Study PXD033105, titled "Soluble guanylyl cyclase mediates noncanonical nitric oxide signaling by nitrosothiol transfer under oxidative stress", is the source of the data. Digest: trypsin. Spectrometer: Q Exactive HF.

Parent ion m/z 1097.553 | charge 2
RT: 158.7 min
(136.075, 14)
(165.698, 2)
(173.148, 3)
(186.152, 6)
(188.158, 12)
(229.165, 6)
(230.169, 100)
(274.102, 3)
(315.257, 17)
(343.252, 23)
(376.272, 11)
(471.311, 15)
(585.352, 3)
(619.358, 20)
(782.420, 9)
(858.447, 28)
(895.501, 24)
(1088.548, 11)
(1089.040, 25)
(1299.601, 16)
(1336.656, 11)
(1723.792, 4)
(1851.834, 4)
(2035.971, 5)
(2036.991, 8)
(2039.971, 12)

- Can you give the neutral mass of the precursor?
  2193.091 Da, found by subtracting 1.00728 from the m/z and multiplying the difference by 2.

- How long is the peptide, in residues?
  The peptide is 15 residues long.

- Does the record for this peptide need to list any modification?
  Yes: a TMT 6/10/11-plex tag on the N-terminus and a TMT 6/10/11-plex tag on K15.

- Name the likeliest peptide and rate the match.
  [TMT6plex]-IQNTGDYYDLYGGEK[TMT6plex] (prob. 0.99)

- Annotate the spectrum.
  136.075 is immonium Y | 230.169 is intact tag | 274.102 is int. TGD | 315.257 is a1+ | 343.252 is b1+ | 376.272 is y1+ | 471.311 is b2+ | 585.352 is b3+ | 619.358 is y4+ | 782.420 is y5+ | 858.447 is b6+ | 895.501 is y6+ | 1088.548 is precursor-H2O++ | 1089.040 is precursor-NH3++ | 1299.601 is b9+ | 1336.656 is y9+ | 1723.792 is y13+ | 1851.834 is y14+

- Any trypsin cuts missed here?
  No.

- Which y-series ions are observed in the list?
  y1, y4, y5, y6, y9, y13 and y14.